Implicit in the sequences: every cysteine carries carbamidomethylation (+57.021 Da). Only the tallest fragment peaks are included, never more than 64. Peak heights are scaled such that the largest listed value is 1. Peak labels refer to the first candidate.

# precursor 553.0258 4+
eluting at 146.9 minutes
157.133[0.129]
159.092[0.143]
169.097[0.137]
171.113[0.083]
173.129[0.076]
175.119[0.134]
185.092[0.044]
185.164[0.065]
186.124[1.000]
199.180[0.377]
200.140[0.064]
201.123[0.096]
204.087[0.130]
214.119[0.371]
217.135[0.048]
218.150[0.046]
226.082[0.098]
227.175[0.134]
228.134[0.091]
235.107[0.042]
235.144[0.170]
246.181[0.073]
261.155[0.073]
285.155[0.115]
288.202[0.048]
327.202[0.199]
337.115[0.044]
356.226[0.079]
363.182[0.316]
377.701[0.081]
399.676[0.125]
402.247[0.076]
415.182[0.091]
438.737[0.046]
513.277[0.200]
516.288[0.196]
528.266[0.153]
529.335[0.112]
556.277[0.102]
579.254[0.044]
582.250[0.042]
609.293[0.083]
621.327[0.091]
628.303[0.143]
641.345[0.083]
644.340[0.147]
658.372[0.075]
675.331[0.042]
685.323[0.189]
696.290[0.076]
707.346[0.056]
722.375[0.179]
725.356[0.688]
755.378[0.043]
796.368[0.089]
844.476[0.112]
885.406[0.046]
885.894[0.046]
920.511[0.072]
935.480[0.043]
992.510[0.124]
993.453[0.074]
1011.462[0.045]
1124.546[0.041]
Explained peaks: 218.15: y2 +AK, 513.28: y5 +ASH, 628.30: y6 +D, 725.36: y7 +P, 363.18: y7(2+), 885.41: y16(2+), 214.12: b2 +NV, 327.20: b3 +I, 200.14: y2-H2O, 201.12: y2-NH3, 707.35: y7-H2O, 186.12: a2, 579.25: internal-PDASHA, 159.09: imm W
Leading candidate: NVIIWGNHSSTQFPDASHAK
Conf.: 0.90
Mods: none | Monoisotopic mass: 2208.0712 Da | Matched intensity: 41% | Bond coverage: 7 of 19 | Order not shown by the fragments: N1-V2, W5-F13, A16-H18, A19-K20

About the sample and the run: The sample under study is from Trichoplax sp. H2. Sample details: material: whole animals. Protease: trypsin. Setup: Q Exactive, HCD.